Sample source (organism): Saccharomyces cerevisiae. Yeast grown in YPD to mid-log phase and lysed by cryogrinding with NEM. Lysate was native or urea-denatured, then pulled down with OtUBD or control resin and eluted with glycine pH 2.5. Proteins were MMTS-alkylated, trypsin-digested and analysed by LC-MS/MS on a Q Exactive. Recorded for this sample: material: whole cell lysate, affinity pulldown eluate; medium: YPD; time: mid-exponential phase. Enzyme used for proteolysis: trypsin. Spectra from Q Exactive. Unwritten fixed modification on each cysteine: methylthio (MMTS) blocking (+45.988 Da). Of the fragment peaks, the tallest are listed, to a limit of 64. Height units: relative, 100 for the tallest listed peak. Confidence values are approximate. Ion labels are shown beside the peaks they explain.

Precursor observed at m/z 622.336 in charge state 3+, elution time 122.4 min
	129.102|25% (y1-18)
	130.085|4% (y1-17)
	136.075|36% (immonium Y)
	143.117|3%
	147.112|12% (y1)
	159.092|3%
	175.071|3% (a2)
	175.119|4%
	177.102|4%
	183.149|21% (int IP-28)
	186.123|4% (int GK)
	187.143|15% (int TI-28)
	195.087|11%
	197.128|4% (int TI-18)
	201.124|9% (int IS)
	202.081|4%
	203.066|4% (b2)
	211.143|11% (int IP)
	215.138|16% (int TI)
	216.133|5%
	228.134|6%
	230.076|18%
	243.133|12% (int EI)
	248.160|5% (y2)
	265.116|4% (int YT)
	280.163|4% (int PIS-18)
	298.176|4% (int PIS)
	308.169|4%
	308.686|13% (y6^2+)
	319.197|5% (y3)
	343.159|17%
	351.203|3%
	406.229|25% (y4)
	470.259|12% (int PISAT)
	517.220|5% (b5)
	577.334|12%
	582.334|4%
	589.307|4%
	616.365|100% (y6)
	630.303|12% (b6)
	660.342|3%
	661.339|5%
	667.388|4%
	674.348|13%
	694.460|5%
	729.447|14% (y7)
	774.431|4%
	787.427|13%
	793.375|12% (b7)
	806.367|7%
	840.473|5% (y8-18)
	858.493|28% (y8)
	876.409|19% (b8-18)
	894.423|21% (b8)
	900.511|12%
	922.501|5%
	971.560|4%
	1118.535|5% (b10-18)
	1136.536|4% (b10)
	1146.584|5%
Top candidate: DSGKEIYTIEIPISATK
Match confidence: high, 99%
Modified residues: none
Theoretical neutral mass: 1863.9830 Da
Matched intensity: 72%
Bonds covered: 12 of 16
From protein: DNA mismatch repair protein MSH6 (MSH6, Q03834)
Protein positions: 819-835
Organism: Saccharomyces cerevisiae
Stretches of unproven order: D1-S2, G3-E5, P12-I13